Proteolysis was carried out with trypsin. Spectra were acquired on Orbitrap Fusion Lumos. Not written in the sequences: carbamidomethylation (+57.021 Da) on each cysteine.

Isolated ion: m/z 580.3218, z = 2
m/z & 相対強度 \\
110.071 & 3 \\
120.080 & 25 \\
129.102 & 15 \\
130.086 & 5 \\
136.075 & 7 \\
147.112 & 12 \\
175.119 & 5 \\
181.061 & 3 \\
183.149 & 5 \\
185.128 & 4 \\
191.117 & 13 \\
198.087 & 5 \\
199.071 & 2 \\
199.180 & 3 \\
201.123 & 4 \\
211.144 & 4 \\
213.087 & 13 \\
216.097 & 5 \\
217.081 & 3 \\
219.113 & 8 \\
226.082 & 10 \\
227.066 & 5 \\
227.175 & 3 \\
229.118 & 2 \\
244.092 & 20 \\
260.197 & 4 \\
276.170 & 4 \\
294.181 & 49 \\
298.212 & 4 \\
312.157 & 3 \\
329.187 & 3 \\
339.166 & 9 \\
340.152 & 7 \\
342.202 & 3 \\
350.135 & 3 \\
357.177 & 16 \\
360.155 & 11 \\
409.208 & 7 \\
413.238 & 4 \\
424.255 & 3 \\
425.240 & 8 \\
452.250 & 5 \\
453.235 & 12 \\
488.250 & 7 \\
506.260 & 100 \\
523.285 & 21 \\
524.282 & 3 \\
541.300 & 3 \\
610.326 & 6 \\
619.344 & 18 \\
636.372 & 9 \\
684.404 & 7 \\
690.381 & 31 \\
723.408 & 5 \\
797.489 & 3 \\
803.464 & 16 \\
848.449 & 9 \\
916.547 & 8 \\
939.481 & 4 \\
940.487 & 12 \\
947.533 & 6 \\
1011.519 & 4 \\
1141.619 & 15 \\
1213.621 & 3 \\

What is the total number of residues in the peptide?
Its length is 10 residues.

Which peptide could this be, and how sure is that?
QDLLAIPDFK 0.99

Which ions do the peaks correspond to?
120.080 is imm. F | 129.102 is y1-H2O+ | 130.086 is y1-NH3+ | 147.112 is y1+ | 183.149 is internal IP-CO | 185.128 is internal LA | 199.180 is internal LL-CO | 201.123 is internal DL-CO | 211.144 is internal IP | 213.087 is internal PD | 216.097 is a2+ | 226.082 is b2-H2O+ | 227.066 is b2-NH3+ | 227.175 is internal LL | 229.118 is internal DL | 244.092 is b2+ | 276.170 is y2-H2O+ | 294.181 is y2+ | 298.212 is internal LLA | 339.166 is b3-H2O+ | 340.152 is b3-NH3+ | 342.202 is internal DLL | 357.177 is b3+ | 360.155 is internal PDF | 409.208 is y3+ | 413.238 is internal DLLA | 452.250 is b4-H2O+ | 453.235 is b4-NH3+ | 488.250 is y4-H2O+ | 506.260 is y4+ | 523.285 is b5-H2O+ | 541.300 is b5+ | 619.344 is y5+ | 636.372 is b6-H2O+ | 690.381 is y6+ | 803.464 is y7+ | 848.449 is b8-H2O+ | 916.547 is y8+

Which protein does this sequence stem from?
Uncharacterized protein (g.36020, A0A1B6G6I7, Cuerna arida), residues 270 to 279 (shared; other genes: 1).

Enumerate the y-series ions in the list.
y1, y2, y3, y4, y5, y6, y7 and y8.